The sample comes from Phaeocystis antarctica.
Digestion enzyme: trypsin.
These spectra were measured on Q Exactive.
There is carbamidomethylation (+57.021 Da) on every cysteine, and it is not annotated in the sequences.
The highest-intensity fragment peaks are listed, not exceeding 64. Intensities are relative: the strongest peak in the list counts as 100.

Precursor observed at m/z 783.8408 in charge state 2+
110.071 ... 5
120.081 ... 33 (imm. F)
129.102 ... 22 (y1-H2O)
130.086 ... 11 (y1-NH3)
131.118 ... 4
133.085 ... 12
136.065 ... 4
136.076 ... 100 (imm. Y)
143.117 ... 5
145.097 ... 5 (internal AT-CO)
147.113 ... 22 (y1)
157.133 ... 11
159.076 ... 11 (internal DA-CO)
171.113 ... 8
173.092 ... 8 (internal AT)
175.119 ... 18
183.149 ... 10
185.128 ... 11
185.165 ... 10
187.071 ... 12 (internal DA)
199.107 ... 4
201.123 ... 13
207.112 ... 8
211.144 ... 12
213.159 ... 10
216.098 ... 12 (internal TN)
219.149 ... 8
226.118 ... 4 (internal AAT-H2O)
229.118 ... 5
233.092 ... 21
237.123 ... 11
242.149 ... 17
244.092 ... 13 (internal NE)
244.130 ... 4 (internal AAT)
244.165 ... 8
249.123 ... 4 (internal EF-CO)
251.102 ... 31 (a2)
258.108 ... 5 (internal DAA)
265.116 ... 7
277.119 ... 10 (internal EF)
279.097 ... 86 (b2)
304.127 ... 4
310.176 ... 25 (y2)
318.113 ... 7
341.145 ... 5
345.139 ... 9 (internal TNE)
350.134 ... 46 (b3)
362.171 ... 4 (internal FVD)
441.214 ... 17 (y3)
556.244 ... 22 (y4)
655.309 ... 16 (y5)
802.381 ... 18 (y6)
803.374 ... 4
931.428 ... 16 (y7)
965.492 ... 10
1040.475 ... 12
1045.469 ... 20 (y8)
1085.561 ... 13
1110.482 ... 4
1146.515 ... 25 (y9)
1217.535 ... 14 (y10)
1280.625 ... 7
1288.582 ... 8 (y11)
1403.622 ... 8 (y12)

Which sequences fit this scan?
YDAATNEFVDMYK (0.99)